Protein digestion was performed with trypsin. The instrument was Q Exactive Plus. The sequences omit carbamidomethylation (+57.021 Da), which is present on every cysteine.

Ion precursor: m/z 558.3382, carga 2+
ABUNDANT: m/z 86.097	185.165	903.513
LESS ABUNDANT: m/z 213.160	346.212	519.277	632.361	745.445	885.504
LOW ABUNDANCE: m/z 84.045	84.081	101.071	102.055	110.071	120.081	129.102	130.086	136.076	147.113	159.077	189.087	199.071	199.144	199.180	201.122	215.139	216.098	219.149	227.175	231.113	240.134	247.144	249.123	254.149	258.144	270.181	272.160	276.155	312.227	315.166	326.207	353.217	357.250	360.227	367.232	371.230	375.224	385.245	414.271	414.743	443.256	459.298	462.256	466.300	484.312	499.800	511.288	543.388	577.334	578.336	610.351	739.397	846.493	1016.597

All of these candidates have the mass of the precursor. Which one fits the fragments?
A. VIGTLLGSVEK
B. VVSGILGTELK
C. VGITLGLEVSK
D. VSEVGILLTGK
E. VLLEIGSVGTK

The answer is A, VIGTLLGSVEK. b and y ion matches: 14 for A, 3 for B, 9 for C, 2 for D and 4 for E.

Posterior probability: 99%
Fragment annotation: a2 (185.165) | y9 (903.513) | L/I immonium (86.097) | b2 (213.160) | y5 (519.277) | y6 (632.361) | y7 (745.445) | y9-H2O (885.504) | y1 (147.113) | internal-IGT-H2O (254.149) | y1-H2O (129.102) | y10 (1016.597) | y8 (846.493) | y4 (462.256) | b3 (270.181) | y2 (276.155) | b4 (371.230) | y9-H2O 2+ (443.256) | internal-IGT (272.160) | internal-LL-CO (199.180) | y3 (375.224) | K-NH3 immonium (84.081) | E immonium (102.055) | y1-NH3 (130.086) | y2-H2O (258.144) | E-H2O immonium (84.045) | y10-H2O 2+ (499.800) | b4-H2O (353.217) | internal-GT (159.077) | internal-IGTL (385.245) | internal-LL (227.175) | b5-H2O (466.300) | internal-TL (215.139) | b5 (484.312) | y8-H2O 2+ (414.743)